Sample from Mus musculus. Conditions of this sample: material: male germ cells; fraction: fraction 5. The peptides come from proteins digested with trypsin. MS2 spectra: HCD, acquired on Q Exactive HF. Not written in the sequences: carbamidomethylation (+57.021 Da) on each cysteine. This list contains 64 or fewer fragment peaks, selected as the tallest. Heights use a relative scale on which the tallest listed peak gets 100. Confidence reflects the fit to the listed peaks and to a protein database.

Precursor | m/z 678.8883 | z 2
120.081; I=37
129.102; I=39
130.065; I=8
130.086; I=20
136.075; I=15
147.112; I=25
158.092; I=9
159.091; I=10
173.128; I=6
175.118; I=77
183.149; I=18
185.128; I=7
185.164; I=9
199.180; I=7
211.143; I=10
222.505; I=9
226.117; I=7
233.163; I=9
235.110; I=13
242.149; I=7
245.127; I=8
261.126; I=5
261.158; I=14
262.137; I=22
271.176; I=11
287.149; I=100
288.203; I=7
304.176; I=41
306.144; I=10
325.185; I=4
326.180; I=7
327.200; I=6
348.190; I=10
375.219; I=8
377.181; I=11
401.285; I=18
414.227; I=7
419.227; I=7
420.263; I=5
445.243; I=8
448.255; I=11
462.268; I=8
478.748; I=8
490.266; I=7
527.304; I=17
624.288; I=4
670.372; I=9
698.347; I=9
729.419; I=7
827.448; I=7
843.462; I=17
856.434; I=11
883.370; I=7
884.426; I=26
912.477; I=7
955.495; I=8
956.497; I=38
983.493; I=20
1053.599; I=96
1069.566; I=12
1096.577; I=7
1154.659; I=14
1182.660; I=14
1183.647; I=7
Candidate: FRPLNQAEILR [firm]
Share of listed intensity explained: 56%
Precursor neutral mass: 1355.762 Da
Residues whose order the peaks leave open: F1-R2, P3-L4, Q6-A7
Marked peaks: 120.081 -> immonium F; 158.092 -> y1-NH3; 175.118 -> y1; 183.149 -> internal PL-CO; 211.143 -> internal PL; 271.176 -> y2-NH3; 287.149 -> b2-NH3; 288.203 -> y2; 304.176 -> b2; 325.185 -> internal PLN; 401.285 -> y3; 414.227 -> b7²⁺; 478.748 -> b8²⁺; 527.304 -> y9²⁺; 670.372 -> p-NH3²⁺; 729.419 -> y6; 827.448 -> b7; 843.462 -> y7; 956.497 -> b8; 1053.599 -> y9; 1069.566 -> b9; 1154.659 -> a10; 1182.660 -> b10